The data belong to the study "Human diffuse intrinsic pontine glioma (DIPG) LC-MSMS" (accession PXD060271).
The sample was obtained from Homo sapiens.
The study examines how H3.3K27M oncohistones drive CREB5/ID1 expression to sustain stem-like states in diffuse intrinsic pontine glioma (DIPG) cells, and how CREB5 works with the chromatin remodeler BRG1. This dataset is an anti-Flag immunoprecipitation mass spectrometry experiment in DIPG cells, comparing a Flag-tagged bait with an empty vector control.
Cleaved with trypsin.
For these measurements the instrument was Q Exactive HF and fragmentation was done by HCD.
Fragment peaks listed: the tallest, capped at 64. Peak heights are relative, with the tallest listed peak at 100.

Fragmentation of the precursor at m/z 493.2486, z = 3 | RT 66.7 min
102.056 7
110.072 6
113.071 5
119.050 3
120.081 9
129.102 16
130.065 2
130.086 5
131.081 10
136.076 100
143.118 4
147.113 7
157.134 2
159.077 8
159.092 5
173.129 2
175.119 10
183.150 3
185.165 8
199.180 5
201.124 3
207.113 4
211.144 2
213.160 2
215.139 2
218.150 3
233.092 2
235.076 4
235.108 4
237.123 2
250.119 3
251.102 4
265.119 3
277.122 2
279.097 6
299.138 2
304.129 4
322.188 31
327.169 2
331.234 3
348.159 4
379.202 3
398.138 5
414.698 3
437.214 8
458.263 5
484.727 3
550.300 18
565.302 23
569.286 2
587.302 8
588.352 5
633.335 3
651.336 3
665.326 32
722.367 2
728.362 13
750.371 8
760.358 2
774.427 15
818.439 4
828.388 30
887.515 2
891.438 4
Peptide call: KSEIEYYAM[+31.9898]LAK
Reliability: strong
Could also be: none found
Error: +4.7 ppm
Backbone bonds with an ion: 7 of 11
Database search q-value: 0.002
Taxon: Homo sapiens
Neutral mass: 1476.724 Da
Order taken from the database: K1-I4, A8-M9
Peak annotations: y(1) +K 147.11 | y(2) +A 218.15 | y(3) +L 331.23 | y(5) +AM[+31.9898] 565.30 | y(6) +Y 728.36 | y(7) +Y 891.44 | b(4) 458.26 | b(5) +E 587.30 | b(6) +Y 750.37 | y(1)-H2O 129.10 | y(1)-NH3 130.09 | y(2)-NH3 201.12 | b(3)-H2O 327.17 | b(5)-H2O 569.29 | a(6) 722.37 | int AM[+31.9898]L 348.16 | int YAM[+31.9898] 398.14 | immonium E 102.06 | immonium Y 136.08